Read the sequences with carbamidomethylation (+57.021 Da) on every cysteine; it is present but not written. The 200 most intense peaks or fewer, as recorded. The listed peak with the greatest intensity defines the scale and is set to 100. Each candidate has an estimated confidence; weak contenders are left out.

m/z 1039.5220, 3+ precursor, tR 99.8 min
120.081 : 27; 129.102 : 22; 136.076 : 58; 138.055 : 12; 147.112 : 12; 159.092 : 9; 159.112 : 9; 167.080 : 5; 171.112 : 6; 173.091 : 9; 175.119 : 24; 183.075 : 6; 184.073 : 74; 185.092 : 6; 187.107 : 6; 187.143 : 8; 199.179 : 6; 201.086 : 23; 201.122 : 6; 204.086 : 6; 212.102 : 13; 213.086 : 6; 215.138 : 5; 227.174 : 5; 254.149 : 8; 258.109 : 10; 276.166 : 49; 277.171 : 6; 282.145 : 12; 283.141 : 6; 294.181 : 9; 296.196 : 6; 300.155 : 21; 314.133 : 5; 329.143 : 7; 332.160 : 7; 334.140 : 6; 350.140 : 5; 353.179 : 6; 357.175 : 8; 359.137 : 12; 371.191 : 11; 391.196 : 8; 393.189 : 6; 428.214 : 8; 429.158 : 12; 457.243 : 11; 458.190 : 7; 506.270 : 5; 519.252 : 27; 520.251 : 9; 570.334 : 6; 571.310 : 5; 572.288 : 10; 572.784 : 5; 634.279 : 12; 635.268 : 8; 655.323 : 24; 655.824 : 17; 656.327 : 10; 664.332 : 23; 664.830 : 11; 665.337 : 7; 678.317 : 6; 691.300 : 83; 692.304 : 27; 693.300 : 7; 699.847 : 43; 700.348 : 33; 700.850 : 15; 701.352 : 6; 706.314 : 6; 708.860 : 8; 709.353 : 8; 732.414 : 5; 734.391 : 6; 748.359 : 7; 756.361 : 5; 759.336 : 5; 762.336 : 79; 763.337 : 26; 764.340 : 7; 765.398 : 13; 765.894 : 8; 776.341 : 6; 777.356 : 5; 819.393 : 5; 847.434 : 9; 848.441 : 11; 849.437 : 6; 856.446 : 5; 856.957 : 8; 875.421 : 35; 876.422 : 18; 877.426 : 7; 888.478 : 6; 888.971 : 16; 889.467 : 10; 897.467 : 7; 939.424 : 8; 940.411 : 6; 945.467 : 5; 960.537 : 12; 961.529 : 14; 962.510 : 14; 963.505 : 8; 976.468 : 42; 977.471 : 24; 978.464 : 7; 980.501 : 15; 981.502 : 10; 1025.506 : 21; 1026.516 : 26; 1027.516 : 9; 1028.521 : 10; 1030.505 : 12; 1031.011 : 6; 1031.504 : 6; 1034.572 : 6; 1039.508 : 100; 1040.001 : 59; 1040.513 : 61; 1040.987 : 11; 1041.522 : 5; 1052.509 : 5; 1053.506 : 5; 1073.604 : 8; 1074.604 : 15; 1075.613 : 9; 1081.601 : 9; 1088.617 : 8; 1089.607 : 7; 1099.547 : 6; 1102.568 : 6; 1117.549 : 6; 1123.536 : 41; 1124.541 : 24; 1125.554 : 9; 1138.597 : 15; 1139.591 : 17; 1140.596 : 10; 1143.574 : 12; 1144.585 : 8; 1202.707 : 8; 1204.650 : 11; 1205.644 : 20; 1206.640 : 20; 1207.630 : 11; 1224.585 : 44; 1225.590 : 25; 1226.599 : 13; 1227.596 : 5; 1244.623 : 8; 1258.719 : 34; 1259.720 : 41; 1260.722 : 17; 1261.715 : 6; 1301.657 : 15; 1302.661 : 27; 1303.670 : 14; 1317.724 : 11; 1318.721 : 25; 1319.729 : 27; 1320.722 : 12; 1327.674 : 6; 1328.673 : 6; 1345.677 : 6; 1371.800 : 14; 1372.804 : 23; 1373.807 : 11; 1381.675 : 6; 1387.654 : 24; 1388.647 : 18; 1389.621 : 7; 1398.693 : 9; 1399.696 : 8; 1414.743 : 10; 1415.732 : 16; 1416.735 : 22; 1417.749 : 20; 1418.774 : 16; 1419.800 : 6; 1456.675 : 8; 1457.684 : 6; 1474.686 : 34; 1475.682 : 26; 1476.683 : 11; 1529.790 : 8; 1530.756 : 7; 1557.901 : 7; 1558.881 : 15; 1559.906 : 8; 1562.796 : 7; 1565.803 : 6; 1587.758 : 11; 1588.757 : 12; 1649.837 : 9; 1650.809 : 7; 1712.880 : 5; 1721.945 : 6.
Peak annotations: y(1) +R = 175.12, y(2) +T = 276.17, y(3) +D = 391.20, y(4) +Q = 519.25, y(5) +D = 634.28, y(6) +G = 691.30, y(7) +A = 762.34, y(8) +L = 875.42, y(9) +T = 976.47, y(10) +F = 1123.54, y(11) +T = 1224.59, y(12) +Y = 1387.65, y(13) +S = 1474.69, y(14) +L = 1587.76, b(2) +EA = 201.09, b(3) +V = 300.16, b(4) +A = 371.19, b(5) +G = 428.21, b(10) = 980.50, b(11) +Y = 1143.57, b(12) +T = 1244.62, b(15) +TAL = 1529.79, y(13)-H2O = 1456.68, b(2)-H2O = 183.08, b(3)-H2O = 282.15, b(4)-H2O = 353.18, b(14)-H2O = 1398.69, b(17)-NH3 = 1712.88, a(2) = 173.09, TL-CO internal = 187.14, LL-CO internal = 199.18, LS internal = 201.12, TL internal = 215.14, LL internal = 227.17, F immonium = 120.08, Y immonium = 136.08, y(2) isotope = 277.17, y(4) isotope = 520.25, y(6) isotope = 692.30, y(7) isotope = 763.34, y(7) 2nd isotope = 764.34, y(9) isotope = 977.47, b(10) isotope = 981.50, y(10) isotope = 1124.54, y(10) 2nd isotope = 1125.55, b(11) isotope = 1144.59, y(11) isotope = 1225.59, y(11) 2nd isotope = 1226.60, y(11) 3rd isotope = 1227.60, y(12) isotope = 1388.65, b(14)-H2O isotope = 1399.70, y(13)-H2O isotope = 1457.68, y(13) isotope = 1475.68, y(13) 2nd isotope = 1476.68, y(14) isotope = 1588.76
Peptide call: EAVAGPLDNLYTTALLSYTFTLAGDQDTR - 99%
Modifications: none; Formula: C138H214N34O48; Theoretical neutral mass: 3115.5350 Da; Precursor error: +2.9 ppm; Bond coverage: 21 of 28; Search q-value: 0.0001; Protein match: Alpha-2-macroglobulin (LOC127362918, A0A8P4G962); Residues: 1177-1205; Protein's organism: Dicentrarchus labrax; Order not fixed by the main ion series: E1-A2, P6-L10, T13-L15
Likely co-fragmented peptide: VAGEYWLGLENILLLSMR (2+, m/z 1039.06): b(2) = 171.11, b(4) = 357.18, y(3) = 393.19, b(6) = 706.31, b(8) = 876.42, y(9) = 1088.62, y(11) = 1258.72, b(12) = 1345.68, y(12) = 1371.80

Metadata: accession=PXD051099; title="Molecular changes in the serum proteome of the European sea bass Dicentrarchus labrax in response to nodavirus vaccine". Organism(s): Dicentrarchus labrax. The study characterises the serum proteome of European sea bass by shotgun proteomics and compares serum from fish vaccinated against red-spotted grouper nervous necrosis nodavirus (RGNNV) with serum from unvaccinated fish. The sample: material: blood serum. Enzyme: trypsin. The mass spectrometer was Orbitrap Exploris 480.